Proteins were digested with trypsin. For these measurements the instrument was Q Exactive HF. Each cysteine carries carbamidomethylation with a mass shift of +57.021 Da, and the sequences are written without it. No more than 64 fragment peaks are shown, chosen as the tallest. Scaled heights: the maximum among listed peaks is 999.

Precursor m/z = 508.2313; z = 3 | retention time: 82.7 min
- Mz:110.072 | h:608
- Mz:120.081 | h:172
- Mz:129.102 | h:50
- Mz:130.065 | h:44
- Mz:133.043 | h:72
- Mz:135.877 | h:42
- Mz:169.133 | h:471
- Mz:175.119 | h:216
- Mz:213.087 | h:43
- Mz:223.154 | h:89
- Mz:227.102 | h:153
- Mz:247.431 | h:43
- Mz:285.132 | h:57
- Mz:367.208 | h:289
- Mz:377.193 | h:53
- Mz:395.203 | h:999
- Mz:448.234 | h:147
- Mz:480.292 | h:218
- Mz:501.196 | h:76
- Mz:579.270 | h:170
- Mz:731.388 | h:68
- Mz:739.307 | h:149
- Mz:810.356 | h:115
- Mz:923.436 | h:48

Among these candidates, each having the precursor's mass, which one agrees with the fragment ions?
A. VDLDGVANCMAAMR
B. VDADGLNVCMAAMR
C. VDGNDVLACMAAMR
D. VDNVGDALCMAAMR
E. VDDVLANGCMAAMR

C (VDGNDVLACMAAMR). Match counts for b and y ions: 5 for A, 5 for B, 8 for C, 6 for D and 5 for E.

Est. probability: 99%
Fragment assignments:
mz,ion
133.043,immonium C(cam)
175.119,y1
377.193,y3
448.234,y4
501.196,b5
579.270,y5
739.307,y6
810.356,y7
923.436,y8